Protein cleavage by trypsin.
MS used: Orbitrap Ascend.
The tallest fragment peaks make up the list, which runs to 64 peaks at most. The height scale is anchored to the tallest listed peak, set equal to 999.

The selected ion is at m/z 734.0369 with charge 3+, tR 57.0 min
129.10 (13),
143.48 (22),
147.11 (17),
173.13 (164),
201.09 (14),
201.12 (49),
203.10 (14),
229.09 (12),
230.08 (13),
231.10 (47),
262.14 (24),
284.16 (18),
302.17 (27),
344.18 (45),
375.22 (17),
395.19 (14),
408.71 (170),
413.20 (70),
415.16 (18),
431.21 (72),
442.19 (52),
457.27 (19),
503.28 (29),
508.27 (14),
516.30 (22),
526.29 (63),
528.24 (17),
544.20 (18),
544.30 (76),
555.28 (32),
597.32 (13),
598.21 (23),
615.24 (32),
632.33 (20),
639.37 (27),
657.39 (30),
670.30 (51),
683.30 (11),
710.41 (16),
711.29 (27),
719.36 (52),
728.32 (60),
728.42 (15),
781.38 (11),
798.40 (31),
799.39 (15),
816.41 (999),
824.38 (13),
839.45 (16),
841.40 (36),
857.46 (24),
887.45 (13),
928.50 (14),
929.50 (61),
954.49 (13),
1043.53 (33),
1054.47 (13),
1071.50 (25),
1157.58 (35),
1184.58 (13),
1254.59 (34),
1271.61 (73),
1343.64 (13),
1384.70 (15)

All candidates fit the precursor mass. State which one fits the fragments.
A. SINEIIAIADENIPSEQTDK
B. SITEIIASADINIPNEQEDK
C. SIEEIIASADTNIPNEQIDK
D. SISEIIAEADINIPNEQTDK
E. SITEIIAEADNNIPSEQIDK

Chosen: E (SITEIIAEADNNIPSEQIDK). Matches (b and y ions) = 3 for A, 8 for B, 6 for C, 3 for D and 22 for E.

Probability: 99%
Annotation: 147.11 y1, 262.14 y2, 375.22 y3, 503.28 y4, 632.33 y5, 719.36 y6, 816.41 y7, 408.71 y7++, 929.50 y8, 1343.64 y12, 201.12 b2, 302.17 b3, 431.21 b4, 544.30 b5, 657.39 b6, 728.42 b7, 857.46 b8, 928.50 b9, 1043.53 b10, 1157.58 b11, 1271.61 b12, 1384.70 b13, 129.10 y1-H2O, 798.40 y7-H2O, 284.16 b3-H2O, 413.20 b4-H2O, 526.29 b5-H2O, 639.37 b6-H2O, 710.41 b7-H2O, 839.45 b8-H2O, 1254.59 b12-NH3, 173.13 a2, 516.30 a5, 201.09 int(AE), 203.10 int(TE-CO), 229.09 int(NN), 230.08 int(DN), 231.10 int(TE), 344.18 int(ITE), 415.16 int(ADNN), 442.19 int(PSEQ), 457.27 int(ITEI), 555.28 int(PSEQI), 670.30 int(PSEQID)